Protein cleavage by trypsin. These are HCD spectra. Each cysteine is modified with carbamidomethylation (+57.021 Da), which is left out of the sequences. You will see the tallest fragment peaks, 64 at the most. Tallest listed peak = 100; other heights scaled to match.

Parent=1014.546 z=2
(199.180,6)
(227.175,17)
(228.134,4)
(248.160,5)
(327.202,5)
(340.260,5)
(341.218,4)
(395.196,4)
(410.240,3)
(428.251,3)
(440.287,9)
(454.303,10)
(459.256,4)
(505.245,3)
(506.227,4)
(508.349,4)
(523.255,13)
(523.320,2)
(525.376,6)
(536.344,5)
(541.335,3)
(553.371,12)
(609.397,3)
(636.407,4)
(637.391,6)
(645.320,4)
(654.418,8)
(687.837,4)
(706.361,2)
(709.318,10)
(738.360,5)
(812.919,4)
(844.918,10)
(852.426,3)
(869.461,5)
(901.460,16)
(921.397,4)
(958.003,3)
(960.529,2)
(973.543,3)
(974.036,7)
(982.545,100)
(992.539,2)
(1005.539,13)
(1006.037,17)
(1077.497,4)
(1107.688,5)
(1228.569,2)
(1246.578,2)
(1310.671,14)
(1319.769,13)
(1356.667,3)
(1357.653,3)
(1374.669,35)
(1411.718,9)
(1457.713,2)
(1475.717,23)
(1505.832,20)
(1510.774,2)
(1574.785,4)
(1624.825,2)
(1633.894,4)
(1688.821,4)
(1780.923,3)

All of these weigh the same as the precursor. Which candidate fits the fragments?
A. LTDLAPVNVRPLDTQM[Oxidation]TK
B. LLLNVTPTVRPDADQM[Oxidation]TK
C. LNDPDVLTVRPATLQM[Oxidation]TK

The answer is LLLNVTPTVRPDADQM[Oxidation]TK, option B.

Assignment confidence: 99%
Explained peaks: 199.180 -> a2, 227.175 -> b2, 228.134 -> int. LN, 248.160 -> y2, 327.202 -> int. LNV, 340.260 -> b3, 341.218 -> int. LLN, 395.196 -> y3, 428.251 -> int. LNVT, 440.287 -> int. LLNV, 454.303 -> b4, 459.256 -> y4-CH4SO, 505.245 -> y4-H2O, 506.227 -> y4-NH3, 523.255 -> y4, 525.376 -> a5, 536.344 -> b5-NH3, 553.371 -> b5, 636.407 -> b6-H2O, 637.391 -> b6-NH3, 645.320 -> y6-CH4SO, 654.418 -> b6, 687.837 -> y12 2+, 706.361 -> y13-CH4SO 2+, 709.318 -> y6, 738.360 -> y13 2+, 812.919 -> y15-CH4SO 2+, 844.918 -> y15 2+, 869.461 -> y16-CH4SO 2+, 901.460 -> y16 2+, 921.397 -> y8, 958.003 -> y17 2+, 982.545 -> precursor-CH4SO 2+, 1005.539 -> precursor-H2O 2+, 1006.037 -> precursor-NH3 2+, 1077.497 -> y9, 1107.688 -> b10, 1310.671 -> y12-CH4SO, 1319.769 -> b12, 1356.667 -> y12-H2O, 1357.653 -> y12-NH3, 1374.669 -> y12, 1411.718 -> y13-CH4SO, 1457.713 -> y13-H2O, 1475.717 -> y13, 1505.832 -> b14, 1574.785 -> y14, 1624.825 -> y15-CH4SO, 1633.894 -> b15, 1688.821 -> y15, 1780.923 -> b16